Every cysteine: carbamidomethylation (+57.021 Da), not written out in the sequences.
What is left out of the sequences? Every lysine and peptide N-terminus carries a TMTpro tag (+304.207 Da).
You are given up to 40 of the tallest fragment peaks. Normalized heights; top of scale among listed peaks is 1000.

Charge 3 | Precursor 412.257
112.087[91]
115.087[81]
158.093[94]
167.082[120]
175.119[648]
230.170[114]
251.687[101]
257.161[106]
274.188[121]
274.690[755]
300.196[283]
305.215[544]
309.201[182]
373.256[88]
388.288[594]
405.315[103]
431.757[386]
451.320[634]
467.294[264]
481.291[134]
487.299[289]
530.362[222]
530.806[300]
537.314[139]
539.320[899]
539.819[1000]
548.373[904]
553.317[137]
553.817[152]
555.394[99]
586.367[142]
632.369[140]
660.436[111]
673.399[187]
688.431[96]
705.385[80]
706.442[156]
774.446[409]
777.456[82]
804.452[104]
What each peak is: Imm-R-NH3 = 112.09, y1-NH3 = 158.09, y1 = 175.12, y2-NH3 = 257.16, y2 = 274.19, cleaved tag = 305.22, y3 = 373.26, b5^2 = 431.76, b6^2 = 481.29, y4 = 487.30, y5 = 586.37, b3-NH3 = 632.37, y6 = 673.40, y7 = 774.45
Proposed peptide: RTSVNVVR, probability 0.99
Mods: only the fixed ones
Chemical formula: C46[13C]7H96N16[15N]2O15
Monoisotopic mass: 1233.7478 Da
Intensity explained: 30%
Bonds covered: 7 of 7
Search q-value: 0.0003
Protein: Carbamoyl-phosphate synthase [ammonia], mitochondrial (Cps1, Q8C196)
Measured neutral mass: 1233.749 Da
Order not shown by the fragments: none

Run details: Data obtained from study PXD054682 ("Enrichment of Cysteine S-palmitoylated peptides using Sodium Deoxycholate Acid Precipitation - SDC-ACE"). The study covers Acyrthosiphon pisum and Mus musculus. Recorded for this sample: material: tissue membrane protein fraction (pooled TMT mix of six tissues); tmt channels: kidney, heart, brain, liver, brown adipose tissue, white adipose tissue (2 replicates each), tissue mixture; extract: SDC-ACE enriched de-palmitoylated peptides; method: TMTpro labelling, high pH RP fractionation, Orbitrap Exploris 480, HCD; fraction: high pH fraction 05. Cleavage enzyme: trypsin. Fragmentation = HCD.